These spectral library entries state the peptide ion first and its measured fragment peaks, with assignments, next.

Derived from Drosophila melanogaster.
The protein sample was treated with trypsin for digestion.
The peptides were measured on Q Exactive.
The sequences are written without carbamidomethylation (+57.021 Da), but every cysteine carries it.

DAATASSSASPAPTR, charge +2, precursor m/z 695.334
960.472 <1.00> <y10>
1031.501 <0.52> <y11>
187.071 <0.49> <b2>
541.310 <0.47> <y5>
786.406 <0.45> <y8>
341.146 <0.42> <b4-H2O>
873.440 <0.40> <y9>
129.102 <0.39>
258.108 <0.38> <b3>
1132.545 <0.34> <y12>
628.337 <0.33> <y6>
699.376 <0.18> <y7>
110.071 <0.16>
373.219 <0.15> <y3>
96.933 <0.14>
173.092 <0.14> <int(AT)>
1114.538 <0.13> <y12-H2O>
412.182 <0.12> <b5-H2O>
159.076 <0.12> <a2>
124.881 <0.09>
175.118 <0.09> <y1>
Assignment confidence: very strong